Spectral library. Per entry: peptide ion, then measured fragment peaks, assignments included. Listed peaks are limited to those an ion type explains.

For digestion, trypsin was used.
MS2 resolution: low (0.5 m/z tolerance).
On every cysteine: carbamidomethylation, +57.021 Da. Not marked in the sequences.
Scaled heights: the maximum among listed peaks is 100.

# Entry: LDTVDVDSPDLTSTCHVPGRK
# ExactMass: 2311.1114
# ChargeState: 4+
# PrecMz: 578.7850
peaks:
457.3 ... 14.5% = y4
478.0 ... 7.7% = y8++
490.1 ... 100.0% = y13+++
519.1 ... 29.2% = y14+++
521.5 ... 34.8% = y9++
529.5 ... 10.0% = b10++
544.2 ... 7.9% = b5
627.5 ... 8.0% = b12-H2O++
628.6 ... 33.5% = y11++
662.0 ... 7.3% = y18+++
686.1 ... 28.4% = y12++
695.6 ... 23.9% = y19+++
734.7 ... 57.9% = y13++
740.5 ... 7.0% = b7-H2O
758.5 ... 9.4% = b7
778.1 ... 15.9% = y14++
826.7 ... 14.0% = y15-H2O++
835.7 ... 29.9% = y15++
933.8 ... 7.4% = y17-H2O++
942.8 ... 22.4% = y17++
END
Conf.: 99%

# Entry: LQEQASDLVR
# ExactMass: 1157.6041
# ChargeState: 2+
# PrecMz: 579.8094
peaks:
242.1 ... 22.3% = b2
371.2 ... 9.7% = b3
387.3 ... 12.1% = y3
499.4 ... 7.2% = b4
502.3 ... 10.4% = y4
514.3 ... 17.2% = y9-H2O++
589.4 ... 32.4% = y5
660.4 ... 35.7% = y6
788.5 ... 29.6% = y7
899.5 ... 6.8% = y8-H2O
917.5 ... 100.0% = y8
984.6 ... 5.6% = b9
END
Conf.: 99%

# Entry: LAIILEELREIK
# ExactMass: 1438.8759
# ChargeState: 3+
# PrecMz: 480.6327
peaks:
157.1 ... 2.6% = a2
185.0 ... 3.3% = b2
260.2 ... 1.7% = y2
298.3 ... 2.6% = b3
411.3 ... 1.3% = b4
419.3 ... 5.8% = y10+++
515.4 ... 17.3% = y8++
572.0 ... 33.1% = y9++
628.5 ... 100.0% = y10++
664.0 ... 21.4% = y11++
END
Conf.: 99%

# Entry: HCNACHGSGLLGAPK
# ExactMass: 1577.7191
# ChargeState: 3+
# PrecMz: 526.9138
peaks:
244.1 ... 38.1% = y2
372.2 ... 16.8% = y4
390.7 ... 30.4% = b6++
419.2 ... 36.2% = b7++
453.7 ... 17.7% = b8-H2O++
460.0 ... 20.3% = y10-H2O++
462.9 ... 27.9% = b8++
469.0 ... 51.7% = y10++
547.9 ... 30.2% = b10++
604.4 ... 29.2% = b11++
632.8 ... 82.7% = b12++
641.4 ... 45.4% = y13++
643.3 ... 64.9% = b5
659.3 ... 28.1% = b13-H2O++
668.5 ... 100.0% = b13++
721.6 ... 96.0% = y14++
742.5 ... 36.9% = y8
799.5 ... 94.6% = y9
800.5 ... 32.5% = y9 13C
END
Conf.: 99%

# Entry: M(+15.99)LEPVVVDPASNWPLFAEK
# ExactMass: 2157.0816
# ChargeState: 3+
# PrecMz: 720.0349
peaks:
347.3 ... 9.5% = y3
390.2 ... 26.1% = b3
494.4 ... 16.8% = y4
498.8 ... 10.7% = b9++
546.6 ... 10.4% = y9++
558.4 ... 12.2% = a5
586.4 ... 12.5% = b5
630.6 ... 100.0% = y11++
685.5 ... 25.5% = b6
686.6 ... 11.3% = b6 13C
688.0 ... 48.2% = y12++
784.6 ... 42.0% = b7
785.6 ... 13.6% = b7 13C
885.2 ... 29.0% = y16++
890.6 ... 20.3% = y7
899.7 ... 49.6% = b8
900.6 ... 16.6% = b8 13C
950.0 ... 9.6% = y17++
1091.7 ... 9.8% = y9
1268.8 ... 10.2% = b12
END
Conf.: 99%